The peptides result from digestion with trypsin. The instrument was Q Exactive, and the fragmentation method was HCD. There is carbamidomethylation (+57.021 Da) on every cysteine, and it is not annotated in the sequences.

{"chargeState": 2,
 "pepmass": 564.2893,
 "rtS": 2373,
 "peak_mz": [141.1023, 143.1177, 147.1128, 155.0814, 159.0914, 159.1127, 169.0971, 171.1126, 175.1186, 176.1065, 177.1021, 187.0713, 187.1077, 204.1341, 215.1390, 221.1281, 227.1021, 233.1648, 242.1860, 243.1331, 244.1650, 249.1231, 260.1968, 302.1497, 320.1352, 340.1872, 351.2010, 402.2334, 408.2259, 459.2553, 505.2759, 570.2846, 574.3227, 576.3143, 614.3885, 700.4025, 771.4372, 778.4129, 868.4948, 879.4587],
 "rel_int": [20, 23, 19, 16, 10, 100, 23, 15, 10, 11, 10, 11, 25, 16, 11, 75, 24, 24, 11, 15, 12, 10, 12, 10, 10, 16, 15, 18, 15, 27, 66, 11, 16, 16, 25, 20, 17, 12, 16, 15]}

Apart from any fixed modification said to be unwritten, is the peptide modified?
None.

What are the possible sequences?
TFTGFGAGEIK 99%

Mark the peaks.
221.13: a2 | 147.11: y1 | 574.32: y6 | 879.46: y9 | 778.41: y8 | 260.20: y2 | 242.19: y2-18 | 249.12: b2
Probable co-eluting peptide: SVESFAPGFGK/2 at m/z 563.28, with 187.11: b2 | 204.13: y2 | 351.20: y3 | 408.23: y4 | 505.28: y5 | 576.31: y6